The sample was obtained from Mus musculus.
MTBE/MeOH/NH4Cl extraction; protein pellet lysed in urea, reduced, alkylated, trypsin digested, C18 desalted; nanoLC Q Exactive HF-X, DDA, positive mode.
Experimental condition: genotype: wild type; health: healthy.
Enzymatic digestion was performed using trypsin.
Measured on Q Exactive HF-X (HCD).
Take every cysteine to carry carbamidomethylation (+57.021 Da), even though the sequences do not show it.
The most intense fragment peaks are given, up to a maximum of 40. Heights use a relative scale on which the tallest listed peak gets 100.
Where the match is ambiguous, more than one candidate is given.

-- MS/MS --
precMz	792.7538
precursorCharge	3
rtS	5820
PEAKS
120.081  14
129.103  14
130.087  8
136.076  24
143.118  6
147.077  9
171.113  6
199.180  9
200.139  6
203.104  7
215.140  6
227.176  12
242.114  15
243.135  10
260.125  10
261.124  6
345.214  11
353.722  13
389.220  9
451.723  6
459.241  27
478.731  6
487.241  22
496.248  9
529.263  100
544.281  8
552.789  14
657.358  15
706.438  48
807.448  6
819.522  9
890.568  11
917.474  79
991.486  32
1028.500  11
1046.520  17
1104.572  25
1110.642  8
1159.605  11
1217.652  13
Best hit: GADKVNTFSALLLEPYKPPSTQ
Assignment confidence: 90%
Mass error: +1.0 ppm | Matched intensity: 73% | Bond coverage: 8 of 21 | From protein: ATPase GET3 (Get3, O54984) | Protein positions: 327-348 | Residues whose order the peaks leave open: G1-A10, P15-Y16, P18-T21
Assigned peaks: 120.081 -> F immonium, 136.076 -> Y immonium, 147.077 -> y1, 199.180 -> internal LL-CO, 215.140 -> internal LE-CO, 227.176 -> internal LL, 243.135 -> internal LE, 261.124 -> internal PY, 389.220 -> internal PYK, 451.723 -> b9-H2O^2, 459.241 -> y8^2, 487.241 -> b10-H2O^2, 496.248 -> b10^2, 529.263 -> y5, 544.281 -> b11-NH3^2, 552.789 -> b11^2, 657.358 -> y6, 917.474 -> y8, 991.486 -> b10, 1028.500 -> y9-H2O, 1046.520 -> y9, 1104.572 -> b11, 1159.605 -> y10, 1217.652 -> b12